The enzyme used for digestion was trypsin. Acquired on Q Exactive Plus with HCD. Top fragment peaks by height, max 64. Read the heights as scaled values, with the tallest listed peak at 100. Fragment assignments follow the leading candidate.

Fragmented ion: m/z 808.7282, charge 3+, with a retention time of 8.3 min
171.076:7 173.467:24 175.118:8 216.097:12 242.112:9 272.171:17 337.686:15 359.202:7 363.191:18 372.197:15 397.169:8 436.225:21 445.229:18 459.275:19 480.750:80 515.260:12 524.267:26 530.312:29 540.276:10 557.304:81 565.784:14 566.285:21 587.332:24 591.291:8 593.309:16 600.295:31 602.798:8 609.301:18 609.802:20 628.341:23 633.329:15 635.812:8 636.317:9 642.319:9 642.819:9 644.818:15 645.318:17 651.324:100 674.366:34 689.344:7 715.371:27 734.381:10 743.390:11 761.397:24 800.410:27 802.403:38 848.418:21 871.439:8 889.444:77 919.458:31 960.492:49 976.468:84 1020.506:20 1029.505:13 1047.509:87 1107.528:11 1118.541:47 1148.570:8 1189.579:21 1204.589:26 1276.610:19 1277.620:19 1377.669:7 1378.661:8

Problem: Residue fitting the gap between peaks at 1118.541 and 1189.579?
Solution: The two peaks differ by 71.038; this matches alanine (A), residue mass 71.037.

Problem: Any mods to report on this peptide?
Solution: Yes. The peptide carries the following: a TMT 6/10/11-plex tag on the N-terminus.

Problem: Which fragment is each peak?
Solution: 175.118 y1 +R; 272.171 y2 +P; 359.202 y3 +S; 557.304 y5 +PT; 628.341 y6 +A; 715.371 y7 +S; 802.403 y8 +S; 976.468 y10 +SS; 1118.541 y12 +AA; 1189.579 y13 +A; 1276.610 y14 +S; 459.275 b3 +(tmt)-SAA; 530.312 b4 +A; 587.332 b5 +G; 674.366 b6 +S; 761.397 b7 +S; 960.492 b9 +QA; 1148.570 b11 +ST; 1377.669 b14 +SAA; 540.276 y5-NH3; 743.390 b7-H2O; 871.439 b8-H2O; 1029.505 b10-H2O; 216.097 internal SQ; 1277.620 y14 isotope; 1378.661 b14 isotope

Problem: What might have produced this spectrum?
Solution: (tmt)-SAAAGSSQASTSAAASSSSAPTSPR (prob. 99%)